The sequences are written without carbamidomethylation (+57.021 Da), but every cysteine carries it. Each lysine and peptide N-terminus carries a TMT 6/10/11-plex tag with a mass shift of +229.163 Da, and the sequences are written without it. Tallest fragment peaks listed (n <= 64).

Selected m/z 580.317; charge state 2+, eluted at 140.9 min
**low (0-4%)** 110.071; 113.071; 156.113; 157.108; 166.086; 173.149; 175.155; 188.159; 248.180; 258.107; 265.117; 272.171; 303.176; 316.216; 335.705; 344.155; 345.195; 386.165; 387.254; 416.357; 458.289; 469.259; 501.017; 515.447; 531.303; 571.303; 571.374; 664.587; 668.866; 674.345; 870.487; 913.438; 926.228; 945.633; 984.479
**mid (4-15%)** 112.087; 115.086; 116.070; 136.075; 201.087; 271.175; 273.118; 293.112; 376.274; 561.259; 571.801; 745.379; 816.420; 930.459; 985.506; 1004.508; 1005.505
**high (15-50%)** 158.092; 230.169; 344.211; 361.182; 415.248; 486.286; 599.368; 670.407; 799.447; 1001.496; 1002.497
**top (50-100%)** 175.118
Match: NAAIAQ(deam)ADR
Conf.: secure
Modifications: deamidation on Q6; Elemental formula: C45[13C]4H83N14[15N]O17; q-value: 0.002; Precursor neutral mass: 1158.619 Da; Order taken from the database: none
Marked peaks: 112.087 -> imm(R-NH3), 157.108 -> y1-H2O, 158.092 -> y1-NH3, 175.118 -> y1, 201.087 -> AQ(deam) internal, 230.169 -> intact tag, 273.118 -> y2-NH3, 316.216 -> a1, 344.155 -> y3-NH3, 344.211 -> b1, 361.182 -> y3, 387.254 -> a2, 415.248 -> b2, 458.289 -> a3, 469.259 -> b3-NH3, 486.286 -> b3, 561.259 -> y5, 571.303 -> precursor-H2O++, 571.374 -> a4, 571.801 -> precursor-NH3++, 599.368 -> b4, 670.407 -> b5, 674.345 -> y6, 745.379 -> y7, 799.447 -> b6, 816.420 -> y8, 870.487 -> b7, 985.506 -> b8

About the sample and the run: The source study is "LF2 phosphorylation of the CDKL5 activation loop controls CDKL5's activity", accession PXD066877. Sample origin: Chlamydomonas reinhardtii. Recorded for this sample: method: TMT 6-plex, Q Exactive Plus. Digestion was done with trypsin. Fragmented by HCD.